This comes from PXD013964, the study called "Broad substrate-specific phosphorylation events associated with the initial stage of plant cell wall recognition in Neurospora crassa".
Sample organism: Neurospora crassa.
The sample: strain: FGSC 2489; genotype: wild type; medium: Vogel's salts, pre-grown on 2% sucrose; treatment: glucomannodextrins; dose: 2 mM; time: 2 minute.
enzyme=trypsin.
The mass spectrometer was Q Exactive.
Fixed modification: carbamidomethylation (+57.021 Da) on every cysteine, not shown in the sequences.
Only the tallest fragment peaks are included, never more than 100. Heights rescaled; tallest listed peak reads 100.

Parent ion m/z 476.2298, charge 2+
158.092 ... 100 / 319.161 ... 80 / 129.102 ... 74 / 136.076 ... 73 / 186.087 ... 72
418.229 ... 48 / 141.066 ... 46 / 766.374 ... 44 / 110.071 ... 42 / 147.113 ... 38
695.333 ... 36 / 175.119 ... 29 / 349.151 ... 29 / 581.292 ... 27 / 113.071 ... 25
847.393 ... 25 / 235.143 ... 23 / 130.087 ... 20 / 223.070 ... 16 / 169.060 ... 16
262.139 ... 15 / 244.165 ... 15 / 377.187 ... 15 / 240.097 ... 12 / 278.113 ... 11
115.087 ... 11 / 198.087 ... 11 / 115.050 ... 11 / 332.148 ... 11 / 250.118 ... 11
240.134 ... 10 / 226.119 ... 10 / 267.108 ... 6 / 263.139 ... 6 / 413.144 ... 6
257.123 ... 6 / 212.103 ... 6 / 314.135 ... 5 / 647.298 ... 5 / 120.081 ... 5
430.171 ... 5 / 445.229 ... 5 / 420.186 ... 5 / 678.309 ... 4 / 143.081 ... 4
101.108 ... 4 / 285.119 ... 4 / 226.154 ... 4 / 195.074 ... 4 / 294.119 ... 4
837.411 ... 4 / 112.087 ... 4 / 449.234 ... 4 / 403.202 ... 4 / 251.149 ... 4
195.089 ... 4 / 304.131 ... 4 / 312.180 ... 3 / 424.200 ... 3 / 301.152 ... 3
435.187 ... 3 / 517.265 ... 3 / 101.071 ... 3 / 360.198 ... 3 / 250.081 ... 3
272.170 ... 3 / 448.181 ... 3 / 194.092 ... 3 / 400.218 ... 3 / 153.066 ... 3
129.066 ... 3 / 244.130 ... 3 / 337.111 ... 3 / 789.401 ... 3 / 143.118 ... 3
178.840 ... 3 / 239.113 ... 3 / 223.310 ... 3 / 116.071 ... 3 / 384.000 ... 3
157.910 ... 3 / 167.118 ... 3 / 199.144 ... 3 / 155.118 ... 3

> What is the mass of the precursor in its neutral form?
950.445 Da, from (m/z − 1.00728) × 2.

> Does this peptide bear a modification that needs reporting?
Negative.

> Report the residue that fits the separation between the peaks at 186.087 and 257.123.
For a gap of 71.036, the match is alanine (A), with residue mass 71.037.

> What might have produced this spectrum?
NAANYVGDK
Confidence: 0.99
Could also be: none

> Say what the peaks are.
[(101.108, "imm. K"), (115.087, "int AA-CO"), (129.102, "y1-H2O"), (130.087, "y1-NH3"), (136.076, "imm. Y"), (143.081, "int AA"), (147.113, "y1"), (158.092, "a2"), (169.060, "b2-NH3"), (186.087, "b2"), (235.143, "int YV-CO"), (239.113, "b3-H2O"), (240.097, "b3-NH3"), (244.130, "y2-H2O"), (250.118, "int NY-CO"), (257.123, "b3"), (262.139, "y2"), (263.139, "int YV"), (278.113, "int NY"), (301.152, "y3-H2O"), (319.161, "y3"), (349.151, "int ANY"), (400.218, "y4-H2O"), (418.229, "y4"), (420.186, "int AANY"), (435.187, "int YVGD"), (581.292, "y5"), (678.309, "y6-NH3"), (695.333, "y6"), (766.374, "y7"), (837.411, "y8")]

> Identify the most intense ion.
What appears at m/z 158.092 is a2, namely the first 2 residues (NA), charge 1+, minus CO.

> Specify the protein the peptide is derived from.
Glucose-repressible gene protein (grg-1, P22151), residues 6 to 14.

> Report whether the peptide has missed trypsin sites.
Missed sites: 0.